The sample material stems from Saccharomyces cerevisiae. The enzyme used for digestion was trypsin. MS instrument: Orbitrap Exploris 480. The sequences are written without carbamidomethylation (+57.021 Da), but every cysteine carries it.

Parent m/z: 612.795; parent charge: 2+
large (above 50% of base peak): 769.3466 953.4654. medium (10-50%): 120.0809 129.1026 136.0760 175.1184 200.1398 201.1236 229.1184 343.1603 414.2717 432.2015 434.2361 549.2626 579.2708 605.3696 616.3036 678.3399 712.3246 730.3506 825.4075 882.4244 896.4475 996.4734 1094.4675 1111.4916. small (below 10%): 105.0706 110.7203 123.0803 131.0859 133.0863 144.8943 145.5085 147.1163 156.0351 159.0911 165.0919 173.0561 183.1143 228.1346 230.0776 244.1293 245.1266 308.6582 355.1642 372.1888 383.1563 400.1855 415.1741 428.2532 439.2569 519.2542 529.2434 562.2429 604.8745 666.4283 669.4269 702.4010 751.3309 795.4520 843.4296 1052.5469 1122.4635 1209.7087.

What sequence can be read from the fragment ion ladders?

The 2+ precursor at m/z 612.795 corresponds to a neutral mass of 1223.575 Da.

y-ion series, C-terminus onward, starting at 19.018 (water plus a proton):
y1 175.1184: +156.1006 = R
y? 434.2361: +259.1177 = a gap that may be C(+57.02) + V, or K + M, or M + Q (this step gives no order)
y? 549.2626: +115.0265 = D
y? 712.3246: +163.0620 = Y
y? 769.3466: +57.0220 = G
y? 882.4244: +113.0778 = L/I
y? 996.4734: +114.0490 = N
y? 1111.4916: +115.0182 = D
Remainder from the last y ion to MH+: 113.09 = L/I

For the b series, read from the N-terminus and start from a proton (1.007):
b2 229.1184: +228.1111 = a gap that may be D + L/I, or E + V, or M + P (this step gives no order)
b3 343.1603: +114.0419 = N

From these steps alone: LDNLGYD[259.1177]R. I and L are not distinguished.

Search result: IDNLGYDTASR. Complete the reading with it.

259.1177: TAS, 259.117 by calculation
The whole peptide comes to 1223.578 Da, against 1223.575 measured.

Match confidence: 99%
Matched peaks:
175.1184: y1
434.2361: y4
549.2626: y5
712.3246: y6
769.3466: y7
882.4244: y8
996.4734: y9
1111.4916: y10
229.1184: b2
343.1603: b3
245.1266: y2-NH3
751.3309: y7-H2O
1094.4675: y10-NH3
201.1236: a2
200.1398: internal NL-CO
228.1346: internal NL
230.0776: internal DN
136.0760: immonium Y